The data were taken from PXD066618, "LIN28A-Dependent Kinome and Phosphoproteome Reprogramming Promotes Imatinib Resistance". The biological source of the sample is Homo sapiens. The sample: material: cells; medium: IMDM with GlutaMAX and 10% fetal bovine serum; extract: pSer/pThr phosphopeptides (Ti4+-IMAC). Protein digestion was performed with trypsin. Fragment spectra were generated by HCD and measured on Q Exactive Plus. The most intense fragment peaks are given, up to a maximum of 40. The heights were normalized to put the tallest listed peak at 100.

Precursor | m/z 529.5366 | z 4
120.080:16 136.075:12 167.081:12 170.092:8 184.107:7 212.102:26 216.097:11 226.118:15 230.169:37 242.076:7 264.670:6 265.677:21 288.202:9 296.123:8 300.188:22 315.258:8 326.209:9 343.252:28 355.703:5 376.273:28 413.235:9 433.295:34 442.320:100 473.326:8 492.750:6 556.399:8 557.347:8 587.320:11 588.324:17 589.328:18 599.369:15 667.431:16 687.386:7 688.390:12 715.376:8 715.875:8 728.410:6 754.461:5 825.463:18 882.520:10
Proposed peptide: [+229.1629]-IVPQSQVPNPES[+79.9663]PGK[+229.1629]
Estimated confidence: 0.99
Theoretical neutral mass: 2114.1179 Da | Precursor mass error: -0.3 ppm | Explained intensity: 67% | Backbone bonds with an ion: 8 of 14 | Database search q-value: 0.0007 | Source protein: YEATS domain-containing protein 2 (YEATS2, Q9ULM3) | Residues: 436-450 | Observed mass: 2114.117 Da
Ions assigned:
| m/z | ion |
|---|---|
| 376.273 | y(1)+ +K[+229.1629] |
| 433.295 | y(2)+ +G |
| 265.677 | y(3)++ +P |
| 343.252 | b(1)+ +[+229.1629]-I |
| 442.320 | b(2)+ +V |
| 667.431 | b(4)+ +PQ |
| 754.461 | b(5)+ +S |
| 882.520 | b(6)+ +Q |
| 599.369 | y(4)-H3PO4+ |
| 300.188 | y(4)-H3PO4++ |
| 728.410 | y(5)-H3PO4+ |
| 825.463 | y(6)-H3PO4+ |
| 413.235 | y(6)-H3PO4++ |
| 315.258 | a(1)+ |
| 184.107 | int(PN-CO) |
| 212.102 | int(PN) |
| 216.097 | int(QS) |
| 226.118 | int(PQ) |
| 230.169 | cleaved tag |